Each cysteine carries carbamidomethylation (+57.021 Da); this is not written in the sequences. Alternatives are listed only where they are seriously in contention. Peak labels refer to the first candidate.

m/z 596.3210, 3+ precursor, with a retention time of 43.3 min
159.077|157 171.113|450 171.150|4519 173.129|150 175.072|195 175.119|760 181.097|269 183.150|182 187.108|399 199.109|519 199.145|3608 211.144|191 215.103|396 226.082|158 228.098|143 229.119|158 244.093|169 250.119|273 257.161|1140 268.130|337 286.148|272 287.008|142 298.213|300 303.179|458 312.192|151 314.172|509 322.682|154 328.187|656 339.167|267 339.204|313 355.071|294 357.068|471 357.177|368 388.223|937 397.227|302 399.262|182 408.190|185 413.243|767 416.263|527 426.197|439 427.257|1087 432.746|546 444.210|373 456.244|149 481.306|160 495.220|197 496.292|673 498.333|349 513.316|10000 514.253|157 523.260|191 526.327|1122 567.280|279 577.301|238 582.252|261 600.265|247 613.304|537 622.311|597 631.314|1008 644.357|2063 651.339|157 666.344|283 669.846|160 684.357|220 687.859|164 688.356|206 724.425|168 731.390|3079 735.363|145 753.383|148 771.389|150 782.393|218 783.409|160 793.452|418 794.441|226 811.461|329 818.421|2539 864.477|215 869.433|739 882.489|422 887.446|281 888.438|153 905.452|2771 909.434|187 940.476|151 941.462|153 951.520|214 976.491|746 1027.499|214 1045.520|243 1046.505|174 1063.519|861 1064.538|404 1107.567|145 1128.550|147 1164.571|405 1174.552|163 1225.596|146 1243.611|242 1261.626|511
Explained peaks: 175.119 = y1+, 303.179 = y2+, 416.263 = y3+, 513.316 = y4+, 257.161 = y4++, 644.357 = y5+, 322.682 = y5++, 731.390 = y6+, 818.421 = y7+, 905.452 = y8+, 976.491 = y9+, 1063.519 = y10+, 1164.571 = y11+, 1261.626 = y12+, 631.314 = y12++, 687.859 = y13++, 199.145 = b2+, 298.213 = b3+, 413.243 = b4+, 526.327 = b5+, 724.425 = b7+, 811.461 = b8+, 882.489 = b9+, 496.292 = y4-NH3+, 314.172 = y5-NH3++, 887.446 = y8-H2O+, 1045.520 = y10-H2O+, 1046.505 = y10-NH3+, 523.260 = y10-H2O++, 1243.611 = y12-H2O+, 622.311 = y12-H2O++, 793.452 = b8-H2O+, 864.477 = b9-H2O+, 951.520 = b10-H2O+, 171.150 = a2+, 498.333 = a5+, 159.077 = SA internal, 171.113 = PT-CO internal, 175.072 = SS internal, 181.097 = PT-H2O internal, 183.150 = LP-CO internal, 187.108 = VD-CO internal, 199.109 = PT internal, 211.144 = LP internal, 215.103 = VD internal, 229.119 = DL internal, 312.192 = LPT internal, 328.187 = VDL internal, 339.204 = PLQ internal, 357.177 = PTSA internal, 427.257 = VVDL internal, 444.210 = PTSAS internal, 688.356 = y13++ M+1
Candidate sequences:
* VVVDLPTSASSSMPLQR (near certain)
Modified residues: none
Organism: Homo sapiens
Neutral mass: 1785.941 Da
Residues whose order the peaks leave open: none

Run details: The analysed material came from Homo sapiens. The proteins were cleaved with trypsin. Fragment ions were generated by HCD.